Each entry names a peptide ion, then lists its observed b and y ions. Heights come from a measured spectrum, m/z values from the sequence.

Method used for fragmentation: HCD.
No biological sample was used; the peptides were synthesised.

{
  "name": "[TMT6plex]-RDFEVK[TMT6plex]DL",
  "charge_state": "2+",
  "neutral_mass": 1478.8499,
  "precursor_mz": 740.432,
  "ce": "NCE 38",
  "peaks": [[386.271,19.0,"b_1"],[501.298,14.0,"b_2"],[604.387,10.0,"y_3"],[617.371,15.0,"b_6++"],[648.367,3.0,"b_3"],[674.885,100.0,"b_7++"],[703.455,11.0,"y_4"],[777.409,14.0,"b_4"],[832.498,3.0,"y_5"],[876.478,3.0,"b_5"],[979.566,12.0,"y_6"],[1094.593,15.0,"y_7"]]
}

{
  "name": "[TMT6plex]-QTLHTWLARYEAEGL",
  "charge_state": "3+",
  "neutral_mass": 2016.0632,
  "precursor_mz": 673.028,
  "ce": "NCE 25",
  "peaks": [[132.102,31.0,"y_1"],[189.123,67.0,"y_2"],[355.213,56.0,"b_4++"],[405.737,70.0,"b_5++"],[498.777,23.0,"b_6++"],[555.319,25.0,"b_7++"],[572.361,34.0,"b_3"],[668.888,21.0,"b_9++"],[709.419,20.0,"b_4"],[810.467,10.0,"b_5"],[814.941,30.0,"b_11++"],[850.460,32.0,"b_12++"],[908.447,28.0,"y_8"],[914.981,100.0,"b_13++"],[943.492,46.0,"b_14++"],[1021.531,31.0,"y_9"],[1207.611,30.0,"y_10"],[1308.658,12.0,"y_11"]]
}

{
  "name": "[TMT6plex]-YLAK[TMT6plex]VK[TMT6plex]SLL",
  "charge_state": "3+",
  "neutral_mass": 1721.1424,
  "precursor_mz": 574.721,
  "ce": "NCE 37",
  "peaks": [[132.102,4.1,"y_1"],[245.186,4.1,"y_2"],[393.234,80.8,"b_1"],[467.810,42.5,"b_4++"],[506.318,46.6,"b_2"],[517.344,31.5,"b_5++"],[573.405,24.7,"y_6++"],[577.355,24.7,"b_3"],[608.923,78.1,"y_7++"],[665.465,100.0,"y_8++"],[689.476,39.7,"y_4"],[695.973,9.6,"b_6++"],[739.489,5.5,"b_7++"],[788.544,26.0,"y_5"],[934.613,5.5,"b_4"],[1216.839,5.5,"y_7"]]
}

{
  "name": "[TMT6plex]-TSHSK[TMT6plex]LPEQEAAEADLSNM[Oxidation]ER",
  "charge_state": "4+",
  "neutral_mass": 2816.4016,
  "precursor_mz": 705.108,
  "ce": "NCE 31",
  "peaks": [[175.119,6.0,"y_1"],[278.158,2.0,"b_3++"],[304.162,3.0,"y_2"],[321.674,2.0,"b_4++"],[326.640,1.0,"y_5++"],[331.218,4.0,"b_1"],[333.871,3.0,"b_5+++"],[371.566,9.0,"b_6+++"],[383.182,5.0,"y_6++"],[403.917,2.0,"b_7+++"],[418.250,4.0,"b_2"],[440.695,1.0,"y_7++"],[446.931,12.0,"b_8+++"],[451.197,3.0,"y_3"],[476.214,2.0,"y_8++"],[489.617,29.0,"b_9+++"],[500.303,17.0,"b_5++"],[532.631,72.0,"b_10+++"],[556.310,100.0,"b_11+++"],[556.845,55.0,"b_6++"],[565.240,15.0,"y_4"],[576.253,1.0,"y_10++"],[579.989,52.0,"b_12+++"],[605.371,1.0,"b_7++"],[623.004,40.0,"b_13+++"],[646.683,10.0,"b_14+++"],[652.272,54.0,"y_5"],[669.893,21.0,"b_8++"],[685.025,32.0,"b_15+++"],[722.720,1.0,"b_16+++"],[733.922,17.0,"b_9++"],[751.730,1.0,"b_17+++"],[765.356,27.0,"y_6"],[798.443,27.0,"b_10++"],[833.962,30.0,"b_11++"],[869.480,27.0,"b_12++"],[880.383,44.0,"y_7"],[934.002,15.0,"b_13++"],[951.420,36.0,"y_8"],[969.520,4.0,"b_14++"],[1027.034,22.0,"b_15++"],[1080.463,22.0,"y_9"],[1112.683,3.0,"b_6"],[1151.500,19.0,"y_10"],[1222.537,7.0,"y_11"],[1351.579,2.0,"y_12"]]
}

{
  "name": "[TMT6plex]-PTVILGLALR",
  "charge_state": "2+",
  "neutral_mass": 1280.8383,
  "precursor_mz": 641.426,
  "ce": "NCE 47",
  "peaks": [[175.119,100.0,"y_1"],[288.203,6.0,"y_2"],[359.240,9.0,"y_3"],[428.271,35.0,"b_2"],[472.324,8.0,"y_4"],[527.339,66.0,"b_3"],[529.346,15.0,"y_5"],[640.423,64.0,"b_4"],[642.430,12.0,"y_6"],[753.507,16.0,"b_5"],[755.514,15.0,"y_7"],[810.529,58.0,"b_6"],[854.582,9.0,"y_8"],[923.613,14.0,"b_7"],[955.630,10.0,"y_9"]]
}

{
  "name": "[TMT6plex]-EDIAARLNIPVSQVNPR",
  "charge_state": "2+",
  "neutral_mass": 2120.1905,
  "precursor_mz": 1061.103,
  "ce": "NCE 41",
  "peaks": [[175.119,26.0,"y_1"],[272.172,50.0,"y_2"],[359.213,21.0,"b_1"],[386.215,10.0,"y_3"],[474.240,100.0,"b_2"],[485.283,8.0,"y_4"],[556.817,9.0,"b_8++"],[587.324,30.0,"b_3"],[613.342,11.0,"y_5"],[658.361,31.0,"b_4"],[661.885,8.0,"b_10++"],[696.907,3.0,"y_12++"],[700.374,5.0,"y_6"],[711.419,10.0,"b_11++"],[729.398,17.0,"b_5"],[732.426,5.0,"y_13++"],[754.935,14.0,"b_12++"],[767.944,4.0,"y_14++"],[799.442,4.0,"y_7"],[818.965,22.0,"b_13++"],[824.486,54.0,"y_15++"],[882.000,8.0,"y_16++"],[885.499,8.0,"b_6"],[896.495,46.0,"y_8"],[925.520,8.0,"b_15++"],[1009.579,10.0,"y_9"],[1112.626,6.0,"b_8"],[1123.622,14.0,"y_10"],[1225.710,5.0,"b_9"],[1236.706,10.0,"y_11"],[1421.831,3.0,"b_11"]]
}